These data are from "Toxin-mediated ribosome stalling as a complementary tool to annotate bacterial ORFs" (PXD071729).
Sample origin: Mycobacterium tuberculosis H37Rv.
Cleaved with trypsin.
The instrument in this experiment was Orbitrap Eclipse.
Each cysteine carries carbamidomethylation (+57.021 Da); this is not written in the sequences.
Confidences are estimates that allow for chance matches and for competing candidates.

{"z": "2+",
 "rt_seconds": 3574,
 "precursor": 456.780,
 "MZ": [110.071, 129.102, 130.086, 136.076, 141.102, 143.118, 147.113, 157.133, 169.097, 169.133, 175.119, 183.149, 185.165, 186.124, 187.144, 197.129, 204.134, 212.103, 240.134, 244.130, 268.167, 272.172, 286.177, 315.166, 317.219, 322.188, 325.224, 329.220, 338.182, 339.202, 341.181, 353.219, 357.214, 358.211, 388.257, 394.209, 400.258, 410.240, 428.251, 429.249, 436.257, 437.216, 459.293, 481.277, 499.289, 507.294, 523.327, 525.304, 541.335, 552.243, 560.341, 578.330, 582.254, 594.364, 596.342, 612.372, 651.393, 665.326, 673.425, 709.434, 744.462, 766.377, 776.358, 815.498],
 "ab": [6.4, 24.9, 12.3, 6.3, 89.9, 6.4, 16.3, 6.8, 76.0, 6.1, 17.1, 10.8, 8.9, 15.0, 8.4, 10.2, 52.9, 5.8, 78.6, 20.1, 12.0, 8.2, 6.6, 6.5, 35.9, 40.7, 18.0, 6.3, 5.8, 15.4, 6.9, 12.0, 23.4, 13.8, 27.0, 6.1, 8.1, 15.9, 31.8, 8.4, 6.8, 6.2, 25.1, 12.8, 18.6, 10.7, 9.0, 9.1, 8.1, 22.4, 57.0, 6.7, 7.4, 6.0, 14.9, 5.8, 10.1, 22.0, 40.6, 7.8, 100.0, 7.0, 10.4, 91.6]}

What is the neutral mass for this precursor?
From (m/z − 1.00728) × 2 we get 911.545 Da.

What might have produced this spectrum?
PAALTAALGK
Assignment confidence: firm, 99%

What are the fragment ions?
[(147.113, "y1 +K"), (204.134, "y2 +G"), (317.219, "y3 +L"), (388.257, "y4 +A"), (459.293, "y5 +A"), (560.341, "y6 +T"), (673.425, "y7 +L"), (744.462, "y8 +A"), (815.498, "y9 +A"), (169.097, "b2 +PA"), (240.134, "b3 +A"), (353.219, "b4 +L"), (525.304, "b6 +TA"), (596.342, "b7 +A"), (129.102, "y1-H2O"), (130.086, "y1-NH3"), (186.124, "y2-H2O"), (436.257, "b5-H2O"), (507.294, "b6-H2O"), (578.330, "b7-H2O"), (141.102, "a2"), (325.224, "a4"), (244.130, "int TAA"), (268.167, "int ALT-H2O"), (286.177, "int ALT"), (357.214, "int AALT")]

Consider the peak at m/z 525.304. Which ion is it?
The ion b6 accounts for m/z 525.304: the first 6 residues (PAALTA), charge 1+.